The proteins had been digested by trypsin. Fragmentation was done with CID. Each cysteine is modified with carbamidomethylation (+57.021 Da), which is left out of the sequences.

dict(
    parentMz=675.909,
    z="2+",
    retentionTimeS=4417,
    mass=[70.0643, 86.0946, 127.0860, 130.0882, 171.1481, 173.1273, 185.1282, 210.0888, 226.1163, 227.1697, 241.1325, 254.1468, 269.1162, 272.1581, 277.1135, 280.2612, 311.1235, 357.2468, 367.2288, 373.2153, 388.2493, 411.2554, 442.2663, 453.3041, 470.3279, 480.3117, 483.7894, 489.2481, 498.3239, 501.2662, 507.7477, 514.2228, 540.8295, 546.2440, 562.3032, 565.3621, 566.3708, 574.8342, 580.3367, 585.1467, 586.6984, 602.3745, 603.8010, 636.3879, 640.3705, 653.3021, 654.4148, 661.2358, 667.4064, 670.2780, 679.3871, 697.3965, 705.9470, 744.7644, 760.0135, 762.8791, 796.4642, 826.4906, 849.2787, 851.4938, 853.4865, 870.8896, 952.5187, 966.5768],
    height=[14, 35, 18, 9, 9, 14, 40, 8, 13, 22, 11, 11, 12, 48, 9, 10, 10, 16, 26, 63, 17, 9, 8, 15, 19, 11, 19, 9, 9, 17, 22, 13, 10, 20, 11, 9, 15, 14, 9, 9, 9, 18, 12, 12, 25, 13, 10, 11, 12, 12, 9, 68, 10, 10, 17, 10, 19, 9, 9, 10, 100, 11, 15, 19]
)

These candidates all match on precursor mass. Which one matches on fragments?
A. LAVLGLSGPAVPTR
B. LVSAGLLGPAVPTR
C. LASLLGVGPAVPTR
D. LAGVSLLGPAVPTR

Candidate C. b and y ions that find a matching peak: 5 for A, 4 for B, 11 for C and 5 for D.

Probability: 99%
Matched peaks:
70.0643: imm(P)
86.0946: imm(L/I)
185.1282: b2
226.1163: internal GPA
254.1468: b3-H2O
272.1581: b3
367.2288: b4-H2O
373.2153: y3
470.3279: a5
480.3117: b5-H2O
483.7894: y10++
498.3239: b5
574.8342: y12-H2O++
640.3705: y6
654.4148: b7
679.3871: y7-H2O
697.3965: y7
796.4642: y8
853.4865: y9
966.5768: y10